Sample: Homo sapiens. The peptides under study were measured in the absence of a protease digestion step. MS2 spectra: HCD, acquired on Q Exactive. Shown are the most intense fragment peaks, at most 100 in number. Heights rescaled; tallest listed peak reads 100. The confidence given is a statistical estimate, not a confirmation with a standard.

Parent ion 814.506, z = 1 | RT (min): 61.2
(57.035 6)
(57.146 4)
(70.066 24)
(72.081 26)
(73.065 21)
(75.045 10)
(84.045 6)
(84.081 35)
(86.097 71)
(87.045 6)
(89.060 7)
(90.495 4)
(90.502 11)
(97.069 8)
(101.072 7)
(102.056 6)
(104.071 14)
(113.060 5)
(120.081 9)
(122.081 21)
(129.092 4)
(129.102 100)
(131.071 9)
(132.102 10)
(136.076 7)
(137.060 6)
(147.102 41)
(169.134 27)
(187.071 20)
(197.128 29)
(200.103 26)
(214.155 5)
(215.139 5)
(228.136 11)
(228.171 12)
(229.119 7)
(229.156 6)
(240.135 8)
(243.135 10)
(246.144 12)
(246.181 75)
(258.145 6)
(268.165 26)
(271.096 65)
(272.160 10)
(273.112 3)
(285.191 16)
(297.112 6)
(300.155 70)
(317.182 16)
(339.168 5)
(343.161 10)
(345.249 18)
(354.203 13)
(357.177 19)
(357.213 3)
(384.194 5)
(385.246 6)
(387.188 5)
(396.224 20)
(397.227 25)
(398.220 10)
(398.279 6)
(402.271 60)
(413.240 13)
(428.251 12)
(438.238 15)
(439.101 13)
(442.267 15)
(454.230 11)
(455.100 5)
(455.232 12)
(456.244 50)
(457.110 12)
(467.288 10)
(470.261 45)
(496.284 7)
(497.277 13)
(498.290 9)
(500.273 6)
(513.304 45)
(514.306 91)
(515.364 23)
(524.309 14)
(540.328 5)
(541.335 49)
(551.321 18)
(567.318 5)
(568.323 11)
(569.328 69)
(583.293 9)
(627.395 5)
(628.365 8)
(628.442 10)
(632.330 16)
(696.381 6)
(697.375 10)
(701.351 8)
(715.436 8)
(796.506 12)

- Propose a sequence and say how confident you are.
  GEIIGVKV
Match probability: 99%

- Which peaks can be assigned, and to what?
    72.08 Imm-V
  84.05 Imm-E-H2O
  84.08 Imm-K-NH3
  86.10 Imm-L/I
  102.06 Imm-E
  187.07 b2
  228.17 y2-H2O
  246.18 y2
  272.16 a3
  285.19 internal GVK
  300.16 b3
  345.25 y3
  385.25 y4-NH3
  398.28 internal IGVK
  402.27 y4
  413.24 b4
  442.27 a5
  470.26 b5
  541.34 a6
  551.32 b6-H2O
  569.33 b6
  628.44 y6

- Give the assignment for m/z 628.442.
  For m/z 628.442, the assignment is y6: the last 6 residues (IIGVKV), charge 1+.

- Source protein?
  Inorganic pyrophosphatase (PPA1, Q15181), residues 133 to 140.